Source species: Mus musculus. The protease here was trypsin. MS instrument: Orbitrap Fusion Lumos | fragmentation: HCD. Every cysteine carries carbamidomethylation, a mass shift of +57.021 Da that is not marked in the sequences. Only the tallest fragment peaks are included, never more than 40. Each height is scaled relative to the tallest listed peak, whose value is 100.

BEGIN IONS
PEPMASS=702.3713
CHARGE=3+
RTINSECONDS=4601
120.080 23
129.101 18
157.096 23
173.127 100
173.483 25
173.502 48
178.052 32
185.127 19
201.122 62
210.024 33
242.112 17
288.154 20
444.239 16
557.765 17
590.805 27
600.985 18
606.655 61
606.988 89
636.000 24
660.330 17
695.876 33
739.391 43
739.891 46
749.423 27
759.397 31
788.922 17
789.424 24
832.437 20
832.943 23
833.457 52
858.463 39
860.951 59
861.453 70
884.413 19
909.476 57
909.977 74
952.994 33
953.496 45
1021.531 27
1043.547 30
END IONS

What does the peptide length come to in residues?
Number of residues: 21.

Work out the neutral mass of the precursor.
In daltons, 2104.092, from (m/z − 1.00728) × 3.

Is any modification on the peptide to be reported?
No modification to report.

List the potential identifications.
TVSPGSVSPIHGQGQAVENLK
How sure: near certain

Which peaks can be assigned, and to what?
| m/z | ion |
|---|---|
| 858.46 | y8+ |
| 1043.55 | y10+ +GQ |
| 590.81 | y11++ +H |
| 695.88 | y13++ +PI |
| 739.39 | y14++ +S |
| 788.92 | y15++ +V |
| 832.44 | y16++ +S |
| 860.95 | y17++ +G |
| 909.48 | y18++ +P |
| 606.66 | y18+++ |
| 952.99 | y19++ +S |
| 201.12 | b2+ +TV |
| 288.15 | b3+ +S |
| 129.10 | y1-H2O+ |
| 173.13 | a2+ |
| 242.11 | internal SPG |
| 606.99 | y18+++ isotope |
| 739.89 | y14++ isotope |
| 789.42 | y15++ isotope |
| 832.94 | y16++ isotope |
| 861.45 | y17++ isotope |
| 909.98 | y18++ isotope |
| 953.50 | y19++ isotope |